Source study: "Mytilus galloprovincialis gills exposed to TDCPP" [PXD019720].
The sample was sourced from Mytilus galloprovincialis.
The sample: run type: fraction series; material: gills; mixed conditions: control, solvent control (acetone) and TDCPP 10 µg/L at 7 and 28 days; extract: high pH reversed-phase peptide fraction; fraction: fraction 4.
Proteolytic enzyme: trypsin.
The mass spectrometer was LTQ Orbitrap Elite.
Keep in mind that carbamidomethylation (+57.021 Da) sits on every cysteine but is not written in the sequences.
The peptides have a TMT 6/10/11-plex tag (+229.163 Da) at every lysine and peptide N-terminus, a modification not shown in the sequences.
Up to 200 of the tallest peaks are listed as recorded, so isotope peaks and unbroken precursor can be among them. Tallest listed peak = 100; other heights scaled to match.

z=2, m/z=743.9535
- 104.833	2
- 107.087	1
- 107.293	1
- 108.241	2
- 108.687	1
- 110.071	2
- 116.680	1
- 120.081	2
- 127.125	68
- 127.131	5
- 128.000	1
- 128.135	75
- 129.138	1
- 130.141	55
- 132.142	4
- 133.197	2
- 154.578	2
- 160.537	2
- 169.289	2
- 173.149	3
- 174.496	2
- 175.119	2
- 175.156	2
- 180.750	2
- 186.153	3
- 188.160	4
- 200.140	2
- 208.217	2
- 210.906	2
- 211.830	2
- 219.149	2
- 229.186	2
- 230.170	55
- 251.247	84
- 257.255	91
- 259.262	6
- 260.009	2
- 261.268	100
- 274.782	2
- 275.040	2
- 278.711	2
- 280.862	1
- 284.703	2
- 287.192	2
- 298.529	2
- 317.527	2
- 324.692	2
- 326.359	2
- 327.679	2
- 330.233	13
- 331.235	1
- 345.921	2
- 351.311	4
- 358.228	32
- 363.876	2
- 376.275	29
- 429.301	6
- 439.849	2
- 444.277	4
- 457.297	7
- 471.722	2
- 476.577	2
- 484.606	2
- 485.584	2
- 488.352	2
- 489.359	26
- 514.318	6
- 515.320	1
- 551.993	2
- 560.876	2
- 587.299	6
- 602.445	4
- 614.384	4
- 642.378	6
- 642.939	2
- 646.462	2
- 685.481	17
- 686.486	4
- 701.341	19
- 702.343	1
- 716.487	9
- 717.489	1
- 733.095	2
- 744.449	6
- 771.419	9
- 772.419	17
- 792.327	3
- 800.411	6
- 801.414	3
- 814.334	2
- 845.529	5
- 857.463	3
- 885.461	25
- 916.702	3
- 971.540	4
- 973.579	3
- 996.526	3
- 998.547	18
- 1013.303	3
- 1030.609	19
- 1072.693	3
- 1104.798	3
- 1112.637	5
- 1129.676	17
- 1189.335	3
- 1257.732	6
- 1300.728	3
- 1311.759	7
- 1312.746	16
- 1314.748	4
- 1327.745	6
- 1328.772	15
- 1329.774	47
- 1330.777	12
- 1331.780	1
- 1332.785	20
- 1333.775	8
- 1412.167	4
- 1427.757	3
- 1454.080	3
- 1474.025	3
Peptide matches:
* QVGQENILK | 0.99
Formula: C60[13C]8H117N15[15N]2O19 | Calculated mass: 1485.8921 Da | Bond coverage: 8 of 8 | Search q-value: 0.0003 | Protein's organism: Mytilus galloprovincialis | Measured neutral mass: 1485.892 Da | Order taken from the database: none
Peak annotations: 376.275 is y1, 489.359 is y2, 602.445 is y3, 716.487 is y4, 845.529 is y5, 973.579 is y6, 1030.609 is y7, 1129.676 is y8, 358.228 is b1, 457.297 is b2, 514.318 is b3, 642.378 is b4, 771.419 is b5, 885.461 is b6, 998.547 is b7, 330.233 is a1, 429.301 is a2, 614.384 is a4, 857.463 is a6, 230.170 is whole tag, 127.125 is reporter, 127.131 is reporter, 128.135 is reporter, 129.138 is reporter, 130.141 is reporter, 331.235 is a1 M+1, 515.320 is b3 M+1, 717.489 is y4 M+1